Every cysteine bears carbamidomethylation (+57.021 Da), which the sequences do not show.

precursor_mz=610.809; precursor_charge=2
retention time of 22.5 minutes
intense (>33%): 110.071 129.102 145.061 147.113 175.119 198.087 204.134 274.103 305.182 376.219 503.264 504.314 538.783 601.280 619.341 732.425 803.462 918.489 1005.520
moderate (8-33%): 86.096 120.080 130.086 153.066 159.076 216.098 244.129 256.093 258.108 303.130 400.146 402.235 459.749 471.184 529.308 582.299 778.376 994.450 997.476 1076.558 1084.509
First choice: GSASDAIDKATGK (0.99)
Chemical formula: C49H85N15O21; Monoisotopic mass: 1219.6044 Da; Intensity explained: 79%; Measured neutral mass: 1219.603 Da; Order taken from the database: none
Explained peaks:
- 147.113: y(1)
- 204.134: y(2)
- 305.182: y(3)
- 376.219: y(4)
- 504.314: y(5)
- 619.341: y(6)
- 732.425: y(7)
- 803.462: y(8)
- 402.235: y(8)^2+
- 918.489: y(9)
- 459.749: y(9)^2+
- 1005.520: y(10)
- 503.264: y(10)^2+
- 1076.558: y(11)
- 538.783: y(11)^2+
- 582.299: y(12)^2+
- 145.061: b(2)
- 216.098: b(3)
- 303.130: b(4)
- 129.102: y(1)-18
- 130.086: y(1)-17
- 198.087: b(3)-18
- 400.146: b(5)-18
- 471.184: b(6)-18
- 159.076: internal-SA
- 244.129: internal-DK
- 256.093: internal-ASD-18
- 274.103: internal-ASD
- 86.096: immonium L/I

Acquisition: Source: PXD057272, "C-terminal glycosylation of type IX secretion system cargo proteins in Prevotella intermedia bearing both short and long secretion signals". Taxonomy: Prevotella intermedia ATCC 25611 = DSM 20706. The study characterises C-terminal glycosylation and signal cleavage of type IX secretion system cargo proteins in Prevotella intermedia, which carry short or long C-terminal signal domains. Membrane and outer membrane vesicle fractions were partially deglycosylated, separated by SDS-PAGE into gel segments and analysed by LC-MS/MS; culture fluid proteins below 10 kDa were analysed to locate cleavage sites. Conditions of this sample: strain: ATCC 25611; medium: brain-heart infusion and tryptic soy broth with hemin, vitamin K and cysteine; time: 24 h growth. Cleaved with trypsin. Instrument of acquisition: Orbitrap Fusion Lumos.